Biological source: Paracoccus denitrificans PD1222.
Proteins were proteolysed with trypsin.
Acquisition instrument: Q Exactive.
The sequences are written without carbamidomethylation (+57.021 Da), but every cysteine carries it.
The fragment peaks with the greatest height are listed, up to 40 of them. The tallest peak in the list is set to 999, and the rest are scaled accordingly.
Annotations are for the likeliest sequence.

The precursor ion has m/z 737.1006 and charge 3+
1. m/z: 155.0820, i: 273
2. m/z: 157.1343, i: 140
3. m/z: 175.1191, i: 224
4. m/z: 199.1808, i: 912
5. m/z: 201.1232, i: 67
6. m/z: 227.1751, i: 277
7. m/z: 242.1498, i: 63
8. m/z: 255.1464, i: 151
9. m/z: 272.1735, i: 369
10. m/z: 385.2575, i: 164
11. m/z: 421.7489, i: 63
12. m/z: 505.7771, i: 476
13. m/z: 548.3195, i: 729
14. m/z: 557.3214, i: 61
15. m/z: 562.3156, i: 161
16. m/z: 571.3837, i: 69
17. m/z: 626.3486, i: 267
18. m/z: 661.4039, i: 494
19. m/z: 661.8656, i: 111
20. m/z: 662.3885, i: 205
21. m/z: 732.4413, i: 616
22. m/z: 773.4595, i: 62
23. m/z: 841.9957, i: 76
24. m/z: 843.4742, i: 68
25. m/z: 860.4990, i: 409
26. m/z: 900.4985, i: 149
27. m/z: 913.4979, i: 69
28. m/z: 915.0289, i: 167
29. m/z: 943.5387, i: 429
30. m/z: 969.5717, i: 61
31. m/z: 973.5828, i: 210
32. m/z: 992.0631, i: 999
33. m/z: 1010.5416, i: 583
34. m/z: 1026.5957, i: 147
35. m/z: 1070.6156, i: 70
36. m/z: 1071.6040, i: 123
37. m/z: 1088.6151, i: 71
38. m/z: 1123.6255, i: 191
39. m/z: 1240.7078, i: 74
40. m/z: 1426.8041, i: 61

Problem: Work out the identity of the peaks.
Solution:
175.12  y1 +R
272.17  y2 +P
385.26  y3 +L
548.32  y4 +Y
661.40  y5 +L
732.44  y6 +A
860.50  y7 +Q
973.58  y8 +I
1088.62  y9 +D
1426.80  y12 +PQL
915.03  y15²⁺ +FVR
943.54  y16²⁺ +G
992.06  y17²⁺ +P
227.18  b2 +LL
969.57  b17²⁺
255.15  y2-NH3
843.47  y7-NH3
199.18  a2
155.08  internal-PG
242.15  internal-QL
557.32  internal-PGFVR

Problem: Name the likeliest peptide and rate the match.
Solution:
1) LLPGFVRPQLDIQALYLPR (confident, 99%)

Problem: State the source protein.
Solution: Transcriptional regulator, LysR family (Pden_4311, A1BA31), residues 256 to 274.

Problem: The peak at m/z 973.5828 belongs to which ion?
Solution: The peak at m/z 973.5828 belongs to y8, i.e. the last 8 residues (IQALYLPR), charge 1+.

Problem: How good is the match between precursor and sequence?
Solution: Error in ppm: +0.8 (calculated m/z 737.1000).

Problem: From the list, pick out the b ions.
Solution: b2 and b17.